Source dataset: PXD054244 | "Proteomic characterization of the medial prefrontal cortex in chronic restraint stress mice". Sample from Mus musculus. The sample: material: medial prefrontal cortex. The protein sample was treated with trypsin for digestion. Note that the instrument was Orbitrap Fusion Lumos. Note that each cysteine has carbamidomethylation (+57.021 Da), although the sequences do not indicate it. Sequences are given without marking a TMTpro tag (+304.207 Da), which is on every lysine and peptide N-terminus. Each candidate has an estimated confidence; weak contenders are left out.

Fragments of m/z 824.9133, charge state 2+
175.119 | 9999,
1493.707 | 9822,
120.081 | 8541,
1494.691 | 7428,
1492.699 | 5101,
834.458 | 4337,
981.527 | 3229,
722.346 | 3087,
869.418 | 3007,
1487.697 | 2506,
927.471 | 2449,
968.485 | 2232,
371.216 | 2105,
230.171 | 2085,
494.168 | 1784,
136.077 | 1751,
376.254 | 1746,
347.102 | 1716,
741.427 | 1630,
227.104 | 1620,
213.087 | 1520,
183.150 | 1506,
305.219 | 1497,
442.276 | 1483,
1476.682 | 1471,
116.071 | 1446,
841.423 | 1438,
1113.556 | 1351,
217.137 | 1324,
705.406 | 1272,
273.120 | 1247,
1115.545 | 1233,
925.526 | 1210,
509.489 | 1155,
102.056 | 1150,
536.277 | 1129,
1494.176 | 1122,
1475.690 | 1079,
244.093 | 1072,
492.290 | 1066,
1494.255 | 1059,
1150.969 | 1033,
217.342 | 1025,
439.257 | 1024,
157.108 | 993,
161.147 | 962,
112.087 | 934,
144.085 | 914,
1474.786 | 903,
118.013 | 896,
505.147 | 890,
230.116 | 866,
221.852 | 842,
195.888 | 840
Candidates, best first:
1. ACGEFVFLMDR	99%
Molecular formula: C67[13C]7H114N16[15N]2O20S2
Monoisotopic mass: 1647.8074 Da
Precursor error: +2.8 ppm
Matched intensity: 38%
Taxon: Mus musculus
Precursor neutral mass: 1647.812 Da
Ions assigned: 175.12 [y1]; 927.47 [y7]; 1113.56 [y9]; 376.25 [b1]; 536.28 [b2]; 722.35 [b4]; 869.42 [b5]; 968.49 [b6]; 1115.55 [b7]; 157.11 [y1-H2O]; 273.12 [y2-NH3]; 841.42 [a5]; 347.10 [internal CGE]; 494.17 [internal CGEF]; 102.06 [Imm-E]; 112.09 [Imm-R-NH3]; 120.08 [Imm-F]